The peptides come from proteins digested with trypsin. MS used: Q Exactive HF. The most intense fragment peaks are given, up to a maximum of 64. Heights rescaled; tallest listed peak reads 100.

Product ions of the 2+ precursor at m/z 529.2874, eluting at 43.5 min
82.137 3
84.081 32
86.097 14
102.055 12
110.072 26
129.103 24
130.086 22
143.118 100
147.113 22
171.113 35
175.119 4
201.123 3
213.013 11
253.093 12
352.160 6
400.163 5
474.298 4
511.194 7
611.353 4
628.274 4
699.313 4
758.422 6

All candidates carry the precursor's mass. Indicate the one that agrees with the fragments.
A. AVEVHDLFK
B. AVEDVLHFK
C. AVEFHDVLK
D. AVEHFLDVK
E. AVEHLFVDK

Final answer: C, AVEFHDVLK. For the b and y ions, the match counts are 3 for A, 3 for B, 6 for C, 4 for D and 3 for E.

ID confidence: high, 99%
Annotated peaks: 147.113: y1 +K, 474.298: y4 +DVL, 611.353: y5 +H, 758.422: y6 +F, 171.113: b2 +AV, 699.313: b6, 129.103: y1-H2O, 130.086: y1-NH3, 143.118: a2, 253.093: internal HD, 352.160: internal HDV, 400.163: internal FHD, 84.081: imm. K-NH3, 86.097: imm. L/I, 102.055: imm. E, 110.072: imm. H